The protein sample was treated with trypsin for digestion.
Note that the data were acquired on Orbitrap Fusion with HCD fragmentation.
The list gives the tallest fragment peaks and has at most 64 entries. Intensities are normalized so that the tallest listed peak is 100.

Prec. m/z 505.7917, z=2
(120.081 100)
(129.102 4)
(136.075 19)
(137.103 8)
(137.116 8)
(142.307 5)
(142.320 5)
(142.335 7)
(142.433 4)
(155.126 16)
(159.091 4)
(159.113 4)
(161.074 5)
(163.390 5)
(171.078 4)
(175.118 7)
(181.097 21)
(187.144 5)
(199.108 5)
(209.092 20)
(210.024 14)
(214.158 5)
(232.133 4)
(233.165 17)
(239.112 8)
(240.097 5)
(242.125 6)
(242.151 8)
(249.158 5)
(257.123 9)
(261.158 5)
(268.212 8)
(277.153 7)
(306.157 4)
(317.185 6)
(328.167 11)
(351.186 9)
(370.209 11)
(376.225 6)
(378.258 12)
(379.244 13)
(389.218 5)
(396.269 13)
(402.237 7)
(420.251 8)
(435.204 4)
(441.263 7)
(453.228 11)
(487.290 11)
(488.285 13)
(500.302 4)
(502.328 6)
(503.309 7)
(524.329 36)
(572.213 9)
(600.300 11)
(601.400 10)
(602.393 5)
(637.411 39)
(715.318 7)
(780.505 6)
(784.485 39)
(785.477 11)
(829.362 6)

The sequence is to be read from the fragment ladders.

The neutral mass of the precursor (m/z 505.7917, 2+) is 1009.569 Da.

For the y series, read from the C-terminus and start from water plus a proton (19.018):
y1 155.126: +136.108 = K(+8.01)
y2 268.212: +113.086 = L/I
y3 396.269: +128.057 = Q
y4 524.329: +128.060 = Q
y5 637.411: +113.082 = L/I
y6 784.485: +147.074 = F
From: last y ion; to: whole peptide (MH+); difference: 226.09 = a gap (could be E + P, in either order)

What the steps support is [226.09]FLQQLK(+8.01); they leave the rest open. L = Leu or Ile.

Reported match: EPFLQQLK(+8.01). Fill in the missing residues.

Gap 226.09 -> EP (226.095)
Total: 1009.569 Da calculated, 1009.569 Da from the precursor.

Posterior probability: 0.99
Assignments: 120.081 is immonium F; 784.485 is y6; 637.411 is y5; 524.329 is y4; 209.092 is b2-H2O; 233.165 is internal FL-CO; 155.126 is y1; 396.269 is y3; 379.244 is y3-NH3; 378.258 is y3-H2O; 370.209 is internal LQQ; 257.123 is internal QQ; 137.116 is y1-H2O; 242.151 is internal LQ; 268.212 is y2; 441.263 is y7^2; 261.158 is internal FL; 199.108 is a2; 389.218 is internal FLQ